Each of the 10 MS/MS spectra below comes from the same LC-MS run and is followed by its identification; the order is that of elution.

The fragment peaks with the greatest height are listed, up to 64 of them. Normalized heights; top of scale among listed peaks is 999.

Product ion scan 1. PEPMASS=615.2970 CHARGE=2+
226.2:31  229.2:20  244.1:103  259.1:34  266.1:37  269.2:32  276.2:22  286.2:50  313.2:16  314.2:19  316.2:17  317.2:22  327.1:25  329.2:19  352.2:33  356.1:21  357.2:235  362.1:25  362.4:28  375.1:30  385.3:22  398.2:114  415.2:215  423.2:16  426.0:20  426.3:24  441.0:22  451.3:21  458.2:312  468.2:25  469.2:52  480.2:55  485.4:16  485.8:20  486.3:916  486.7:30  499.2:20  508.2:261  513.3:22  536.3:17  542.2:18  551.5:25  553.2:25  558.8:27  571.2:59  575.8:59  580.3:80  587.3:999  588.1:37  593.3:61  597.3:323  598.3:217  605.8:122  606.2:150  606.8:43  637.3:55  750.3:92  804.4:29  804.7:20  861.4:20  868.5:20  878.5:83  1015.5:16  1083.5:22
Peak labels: y(4) (362.1) | y(6) +C[Carbamidomethyl]D (637.3) | y(7) +L (750.3) | y(8) +Q (878.5) | y(9) 2+ +H (508.2) | y(10) 2+ +T (558.8) | b(3) +LTH (352.2) | b(4) +Q (480.2) | b(5) +L (593.3) | b(7) +C[Carbamidomethyl]D (868.5) | b(10) +GSA (1083.5) | y(8)-NH3 (861.4) | precursor-H2O 2+ (606.2)
Best candidate: LTHQLC[Carbamidomethyl]DGSAK
Confidence: good, 90%

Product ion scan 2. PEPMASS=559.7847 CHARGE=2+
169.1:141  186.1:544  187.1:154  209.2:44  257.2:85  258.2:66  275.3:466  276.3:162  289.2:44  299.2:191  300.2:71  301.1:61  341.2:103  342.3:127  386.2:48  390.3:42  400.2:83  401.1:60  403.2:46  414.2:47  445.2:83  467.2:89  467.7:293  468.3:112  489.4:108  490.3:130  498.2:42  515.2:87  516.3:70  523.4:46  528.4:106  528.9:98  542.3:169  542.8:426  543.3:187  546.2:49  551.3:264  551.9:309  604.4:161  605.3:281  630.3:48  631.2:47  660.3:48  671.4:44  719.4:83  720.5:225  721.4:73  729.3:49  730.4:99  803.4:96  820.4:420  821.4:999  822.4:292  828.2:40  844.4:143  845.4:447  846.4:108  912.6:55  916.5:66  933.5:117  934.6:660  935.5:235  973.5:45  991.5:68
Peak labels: y(2) +KK (275.3) | y(3) +D (390.3) | y(4) +V (489.4) | y(5) +D (604.4) | y(6) +D (719.4) | y(7) +T (820.4) | y(8) +I (933.5) | y(8) 2+ (467.2) | b(2) +GQ (186.1) | b(3) +I (299.2) | b(4) +T (400.2) | b(5) +D (515.2) | b(6) +D (630.3) | b(7) +V (729.3) | b(8) +D (844.4) | y(2)-H2O (257.2) | y(7)-NH3 (803.4) | y(8)-NH3 (916.5) | b(2)-NH3 (169.1) | b(5)-NH3 (498.2)
Best candidate: GQITDDVDKK
Confidence: firm, 99%

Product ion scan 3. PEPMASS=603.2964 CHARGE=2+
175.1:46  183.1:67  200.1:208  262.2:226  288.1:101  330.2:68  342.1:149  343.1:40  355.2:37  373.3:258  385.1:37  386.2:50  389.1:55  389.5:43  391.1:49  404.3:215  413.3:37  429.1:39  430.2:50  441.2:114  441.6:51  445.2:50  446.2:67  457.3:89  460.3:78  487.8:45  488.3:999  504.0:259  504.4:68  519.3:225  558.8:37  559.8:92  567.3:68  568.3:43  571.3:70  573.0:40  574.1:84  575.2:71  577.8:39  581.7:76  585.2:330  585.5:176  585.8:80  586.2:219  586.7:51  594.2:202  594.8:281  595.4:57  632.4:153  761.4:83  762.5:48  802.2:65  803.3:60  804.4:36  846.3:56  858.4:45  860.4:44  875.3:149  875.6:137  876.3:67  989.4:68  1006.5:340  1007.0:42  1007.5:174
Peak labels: y(1) +R (175.1) | y(3) +TK (404.3) | y(4) +D (519.3) | y(5) +I (632.4) | y(6) +E (761.4) | y(7) +N (875.6) | y(8) +M (1006.5) | y(8) 2+ (504.0) | b(2) +AQ (200.1) | b(4) +MN (445.2) | b(7) +EID (802.2) | y(3)-H2O (386.2) | y(7)-NH3 (858.4) | y(8)-NH3 (989.4) | b(2)-NH3 (183.1) | precursor-H2O 2+ (594.2) | y(6) M+1 (762.5)
Best candidate: AQMNEIDTKR
Confidence: firm, 99%

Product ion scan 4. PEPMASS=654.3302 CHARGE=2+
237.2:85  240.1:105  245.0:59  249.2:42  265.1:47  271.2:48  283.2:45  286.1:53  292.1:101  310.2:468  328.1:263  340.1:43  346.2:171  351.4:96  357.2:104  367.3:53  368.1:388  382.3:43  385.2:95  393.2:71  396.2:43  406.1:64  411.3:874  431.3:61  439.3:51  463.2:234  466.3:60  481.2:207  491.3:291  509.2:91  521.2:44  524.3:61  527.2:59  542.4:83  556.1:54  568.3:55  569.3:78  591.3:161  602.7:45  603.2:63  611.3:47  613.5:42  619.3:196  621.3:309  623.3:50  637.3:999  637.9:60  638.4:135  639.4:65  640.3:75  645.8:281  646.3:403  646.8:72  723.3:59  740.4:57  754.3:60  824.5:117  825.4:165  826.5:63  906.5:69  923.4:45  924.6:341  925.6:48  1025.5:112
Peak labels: y(3) +FHK (431.3) | y(4) +H (568.3) | y(7) +ANA (824.5) | y(8) +V (923.4) | b(3) +GNN (286.1) | b(4) +V (385.2) | b(8) (740.4) | y(5)-H2O (621.3) | y(8)-NH3 (906.5) | b(4)-H2O (367.3) | b(4)-NH3 (368.1) | b(5)-H2O (466.3) | b(8)-NH3 (723.3) | a(4) (357.2) | precursor-NH3 2+ (646.3)
Best candidate: GNNVVANAHFHK
Confidence: good, 90%

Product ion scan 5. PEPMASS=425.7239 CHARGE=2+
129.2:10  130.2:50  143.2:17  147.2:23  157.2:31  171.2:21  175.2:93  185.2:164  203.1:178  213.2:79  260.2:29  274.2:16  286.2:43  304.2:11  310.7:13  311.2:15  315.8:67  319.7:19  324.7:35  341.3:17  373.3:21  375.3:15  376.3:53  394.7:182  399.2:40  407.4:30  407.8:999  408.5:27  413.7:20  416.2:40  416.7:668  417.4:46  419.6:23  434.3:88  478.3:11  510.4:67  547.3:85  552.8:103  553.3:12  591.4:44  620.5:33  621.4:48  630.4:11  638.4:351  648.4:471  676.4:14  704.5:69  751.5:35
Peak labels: y(2) +VR (274.2) | y(3) +C[Carbamidomethyl] (434.3) | y(4) +L (547.3) | y(5) +T (648.4) | y(5) 2+ (324.7) | b(2) +TT (203.1) | b(6) (676.4) | y(1)-H2O (157.2) | y(3)-H2O (416.2) | b(2)-H2O (185.2) | b(3)-H2O (286.2) | b(4)-H2O (399.2) | y(1) or a(2) (175.2) | precursor-H2O 2+ (416.7)
Best candidate: TTTLC[Carbamidomethyl]VR
Confidence: firm, 99%

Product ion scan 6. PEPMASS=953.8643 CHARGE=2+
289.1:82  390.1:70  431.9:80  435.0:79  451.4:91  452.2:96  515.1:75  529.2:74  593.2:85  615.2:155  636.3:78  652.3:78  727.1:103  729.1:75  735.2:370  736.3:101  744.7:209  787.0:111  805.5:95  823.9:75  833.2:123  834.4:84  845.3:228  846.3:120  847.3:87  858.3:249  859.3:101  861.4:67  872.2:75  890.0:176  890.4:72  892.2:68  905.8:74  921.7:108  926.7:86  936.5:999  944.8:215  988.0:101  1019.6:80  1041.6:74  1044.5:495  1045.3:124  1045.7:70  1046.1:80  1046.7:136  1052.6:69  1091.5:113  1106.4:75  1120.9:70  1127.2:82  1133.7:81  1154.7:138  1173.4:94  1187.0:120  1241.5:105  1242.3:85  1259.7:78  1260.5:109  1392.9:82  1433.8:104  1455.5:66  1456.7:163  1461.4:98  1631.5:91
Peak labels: y(3) +YNR (452.2) | y(4) +Y (615.2) | y(6) +NE (858.3) | y(8) +GE (1044.5) | y(10) +SQ (1259.7) | y(12) +SD (1461.4) | b(7) (735.2) | b(13) (1455.5) | y(10)-H2O (1241.5) | y(13)-H2O 2+ (787.0) | b(5)-H2O (515.1) | b(8)-H2O (845.3) | a(3) or y(2) (289.1) | precursor-H2O 2+ (944.8) | b(7) M+1 (736.3) | y(6) M+1 (859.3) | y(8) M+1 (1045.3) | y(10)-H2O M+1 (1242.3)
Best candidate: NSDESDSQGENEYYNR
Confidence: firm, 99%

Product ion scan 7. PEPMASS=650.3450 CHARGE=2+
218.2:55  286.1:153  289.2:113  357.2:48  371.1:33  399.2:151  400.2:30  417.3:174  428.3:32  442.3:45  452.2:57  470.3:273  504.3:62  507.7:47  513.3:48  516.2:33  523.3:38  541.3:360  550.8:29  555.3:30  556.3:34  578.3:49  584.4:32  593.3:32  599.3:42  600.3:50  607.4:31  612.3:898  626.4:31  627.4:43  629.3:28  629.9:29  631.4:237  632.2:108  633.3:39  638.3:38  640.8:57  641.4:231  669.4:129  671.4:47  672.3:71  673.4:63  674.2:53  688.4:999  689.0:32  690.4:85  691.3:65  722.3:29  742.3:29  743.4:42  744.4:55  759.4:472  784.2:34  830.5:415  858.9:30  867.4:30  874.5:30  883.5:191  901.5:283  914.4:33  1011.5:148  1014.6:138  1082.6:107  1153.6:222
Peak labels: y(2) +AK (218.2) | y(3) +A (289.2) | y(4) +Q (417.3) | y(5) +V (516.2) | y(6) +D (631.4) | y(7) +G (688.4) | y(8) +A (759.4) | y(9) +A (830.5) | y(10) +A (901.5) | y(11) +L (1014.6) | b(3) +DAV (286.1) | b(4) +L (399.2) | b(5) +A (470.3) | b(6) +A (541.3) | b(7) +A (612.3) | b(8) +G (669.4) | b(10) +DV (883.5) | b(11) +Q (1011.5) | b(12) +A (1082.6) | b(13) +A (1153.6) | y(7)-NH3 (671.4) | y(8)-NH3 (742.3) | b(6)-H2O (523.3) | a(6) (513.3) | y(6) M+1 (632.2)
Best candidate: DAVLAAAGDVQAAK
Confidence: firm, 99%

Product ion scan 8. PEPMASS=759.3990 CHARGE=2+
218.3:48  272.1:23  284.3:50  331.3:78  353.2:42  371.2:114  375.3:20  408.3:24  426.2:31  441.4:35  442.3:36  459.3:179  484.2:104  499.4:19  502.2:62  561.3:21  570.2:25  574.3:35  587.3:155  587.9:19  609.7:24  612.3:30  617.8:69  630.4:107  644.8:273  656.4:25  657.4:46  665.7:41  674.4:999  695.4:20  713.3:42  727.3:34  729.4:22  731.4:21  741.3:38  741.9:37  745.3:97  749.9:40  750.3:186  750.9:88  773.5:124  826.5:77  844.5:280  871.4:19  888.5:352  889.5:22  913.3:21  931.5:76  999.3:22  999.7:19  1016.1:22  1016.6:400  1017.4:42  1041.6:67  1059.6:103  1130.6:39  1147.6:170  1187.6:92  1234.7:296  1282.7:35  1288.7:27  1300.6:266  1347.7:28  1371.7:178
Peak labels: y(2) +AK (218.3) | y(3) +I (331.3) | y(4) +Q (459.3) | y(5) +Q (587.3) | y(6) +S (674.4) | y(7) +V (773.5) | y(8) +D (888.5) | y(9) +Q (1016.6) | y(10) +M (1147.6) | y(10) 2+ (574.3) | y(11) +S (1234.7) | y(11) 2+ (617.8) | y(12) +L (1347.7) | b(3) +AVL (284.3) | b(4) +S (371.2) | b(5) +M (502.2) | b(6) +Q (630.4) | b(7) +D (745.3) | b(8) +V (844.5) | b(9) +S (931.5) | b(10) +Q (1059.6) | b(11) +Q (1187.6) | b(12) +I (1300.6) | b(13) +A (1371.7) | y(4)-H2O (441.4) | y(4)-NH3 (442.3) | y(6)-H2O (656.4) | y(6)-NH3 (657.4) | y(10)-NH3 (1130.6) | b(4)-H2O (353.2) | b(5)-H2O (484.2) | b(6)-H2O (612.3) | b(7)-H2O (727.3) | b(8)-H2O (826.5) | b(10)-H2O (1041.6) | b(12)-H2O (1282.7) | precursor-H2O 2+ (750.3) | y(8) M+1 (889.5) | y(9) M+1 (1017.4)
Best candidate: AVLSMQDVSQQIAK
Confidence: firm, 99%

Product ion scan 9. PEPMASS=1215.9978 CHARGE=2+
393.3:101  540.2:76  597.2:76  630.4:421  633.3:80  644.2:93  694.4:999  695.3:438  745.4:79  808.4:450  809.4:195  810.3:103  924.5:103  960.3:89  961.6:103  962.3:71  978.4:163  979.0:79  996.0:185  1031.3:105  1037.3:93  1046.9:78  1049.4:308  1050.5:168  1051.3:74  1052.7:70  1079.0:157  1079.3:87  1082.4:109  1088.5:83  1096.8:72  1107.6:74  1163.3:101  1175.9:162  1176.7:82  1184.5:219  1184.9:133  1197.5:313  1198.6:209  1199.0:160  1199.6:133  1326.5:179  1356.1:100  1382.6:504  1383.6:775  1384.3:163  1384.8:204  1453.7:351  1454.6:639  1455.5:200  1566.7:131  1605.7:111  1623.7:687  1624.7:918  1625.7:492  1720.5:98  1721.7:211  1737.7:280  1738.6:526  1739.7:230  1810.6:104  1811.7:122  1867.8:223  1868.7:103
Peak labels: y(3) +M[Oxidation]AR (393.3) | y(4) +F (540.2) | y(5) +G (597.2) | y(6) +P (694.4) | y(7) +N (808.4) | y(10) +C[Carbamidomethyl]ND (1197.5) | y(12) +GQ (1382.6) | y(13) +A (1453.7) | y(14) +L (1566.7) | y(15) +G (1623.7) | b(8) (978.4) | b(9) +A (1049.4) | b(15) (1737.7) | b(8)-H2O (960.3) | b(10)-H2O (1088.5) | y(15)-H2O or b(14)-H2O (1605.7) | y(6) M+1 (695.3) | y(7) M+1 (809.4) | b(9) M+1 (1050.5) | y(10) M+1 (1198.6)
Best candidate: FQC[Carbamidomethyl]EGWGLAGQC[Carbamidomethyl]NDNPGFM[Oxidation]AR
Confidence: firm, 99%

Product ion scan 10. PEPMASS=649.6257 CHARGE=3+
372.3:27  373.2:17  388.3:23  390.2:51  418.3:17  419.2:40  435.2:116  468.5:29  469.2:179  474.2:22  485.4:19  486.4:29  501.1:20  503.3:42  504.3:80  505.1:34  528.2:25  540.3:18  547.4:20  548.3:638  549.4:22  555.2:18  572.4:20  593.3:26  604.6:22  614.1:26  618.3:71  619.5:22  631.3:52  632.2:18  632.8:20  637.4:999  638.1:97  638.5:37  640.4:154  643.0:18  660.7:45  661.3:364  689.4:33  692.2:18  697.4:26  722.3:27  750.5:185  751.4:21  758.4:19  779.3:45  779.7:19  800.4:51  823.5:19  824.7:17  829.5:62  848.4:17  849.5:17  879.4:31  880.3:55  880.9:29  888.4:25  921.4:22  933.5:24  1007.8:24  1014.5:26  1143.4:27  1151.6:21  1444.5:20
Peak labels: y(3) +NTR (390.2) | y(4) +L (503.3) | y(5) +D (618.3) | y(6) +A (689.4) | y(8) +ED (933.5) | y(11) 2+ +QDV (638.1) | b(7) (800.4) | b(9) +DV (1014.5) | b(10) +E (1143.4) | b(10) 2+ (572.4) | y(3)-H2O (372.3) | b(5)-NH3 (469.2) | y(5) M+1 (619.5)
Best candidate: AGELDWQDVEDADLNTR
Confidence: good, 90%

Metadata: The sample comes from Prymnesium parvum. Sample conditions: strain: 12B1; material: lyophilized cell pellet; extract: tryptic peptides (urea/SDS lysate). The protease used was trypsin. Instrument and fragmentation method: Orbitrap Fusion, CID. Expect fragment mass errors of up to 0.5 m/z.